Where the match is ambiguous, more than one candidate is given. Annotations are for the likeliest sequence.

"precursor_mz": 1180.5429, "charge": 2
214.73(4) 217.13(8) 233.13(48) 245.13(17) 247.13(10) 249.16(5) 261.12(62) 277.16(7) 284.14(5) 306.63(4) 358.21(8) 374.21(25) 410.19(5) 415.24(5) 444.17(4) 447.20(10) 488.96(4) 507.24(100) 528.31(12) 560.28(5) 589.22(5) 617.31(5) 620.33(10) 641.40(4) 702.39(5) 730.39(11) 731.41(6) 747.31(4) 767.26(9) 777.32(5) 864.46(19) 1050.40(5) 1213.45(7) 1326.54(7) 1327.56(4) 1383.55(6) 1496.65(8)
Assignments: y2 +LD (247.13); y3 +Y (410.19); y4 +P (507.24); y5 +I (620.33); y7 +PF (864.46); b6 (767.26); b8 +PW (1050.40); b9 +Y (1213.45); b10 +I (1326.54); b11 +G (1383.55); b12 +L (1496.65); b5-H2O (589.22); int PF-CO (217.13); int PY-CO (233.13); int PF (245.13); int YI-CO (249.16); int PY (261.12); int YI (277.16); int PW (284.14); int LPF (358.21); int IPY (374.21); int C[+57.0215]PW (444.17); int PWY (447.20); int PWYI (560.28); int PWYIG (617.31); int PWYIGL (730.39); int PFIPYL (731.41)
Best match: EQSDFC[+57.0215]PWYIGLPFIPYLD, probability 0.99
Elemental formula: C114H154N22O31S
Explained intensity: 89%
Bonds covered: 10 of 18
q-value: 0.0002
Specificity: one end was not made by the enzyme
Order taken from the database: E1-C6, P7-W8, P13-F14, L18-D19

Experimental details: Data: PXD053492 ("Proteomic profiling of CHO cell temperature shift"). Origin (species): Cricetulus griseus. Sample details: strain: CHO-K1 (monoclonal antibody producing); material: cells; medium: SFM-II; treatment: temperature shift to 31 °C. The peptides result from digestion with trypsin. Acquisition details: instrument Orbitrap Eclipse, fragmentation HCD.